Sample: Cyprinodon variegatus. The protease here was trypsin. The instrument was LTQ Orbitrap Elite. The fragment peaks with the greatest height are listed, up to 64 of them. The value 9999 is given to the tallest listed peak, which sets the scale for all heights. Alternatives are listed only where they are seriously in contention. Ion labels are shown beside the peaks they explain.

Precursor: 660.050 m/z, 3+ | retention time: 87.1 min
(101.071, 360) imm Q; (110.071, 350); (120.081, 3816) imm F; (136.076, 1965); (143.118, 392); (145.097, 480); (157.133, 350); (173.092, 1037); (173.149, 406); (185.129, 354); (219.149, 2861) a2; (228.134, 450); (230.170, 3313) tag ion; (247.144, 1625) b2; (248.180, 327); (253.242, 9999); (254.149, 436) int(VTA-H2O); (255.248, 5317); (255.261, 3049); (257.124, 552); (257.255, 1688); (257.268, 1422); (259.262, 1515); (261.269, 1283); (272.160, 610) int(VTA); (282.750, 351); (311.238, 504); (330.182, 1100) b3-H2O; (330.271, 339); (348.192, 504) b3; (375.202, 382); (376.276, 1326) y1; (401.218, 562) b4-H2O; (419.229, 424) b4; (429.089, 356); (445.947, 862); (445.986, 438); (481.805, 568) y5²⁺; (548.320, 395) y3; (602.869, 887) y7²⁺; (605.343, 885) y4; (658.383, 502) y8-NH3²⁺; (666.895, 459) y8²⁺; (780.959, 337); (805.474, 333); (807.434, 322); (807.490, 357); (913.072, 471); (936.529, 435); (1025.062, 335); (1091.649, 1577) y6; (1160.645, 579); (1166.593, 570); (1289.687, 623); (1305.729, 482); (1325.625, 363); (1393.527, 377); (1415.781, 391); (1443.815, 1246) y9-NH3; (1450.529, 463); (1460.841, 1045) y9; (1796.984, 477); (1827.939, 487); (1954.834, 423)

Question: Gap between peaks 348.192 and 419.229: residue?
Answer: With a residue mass of 71.037, alanine (A) matches the gap of 71.037.

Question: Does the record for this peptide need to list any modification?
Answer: Yes, it bears a TMT 6/10/11-plex tag on K10 and a TMT 6/10/11-plex tag on K14.

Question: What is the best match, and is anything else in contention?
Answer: FVTAVQQIEK(+229.16)GGDK(+229.16), probability 0.99

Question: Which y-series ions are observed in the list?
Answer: y1, y3, y4, y5, y6, y7, y8 and y9.

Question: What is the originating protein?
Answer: Glutathione S-transferase kappa (A0A3Q2C6M4), residues 101 to 114.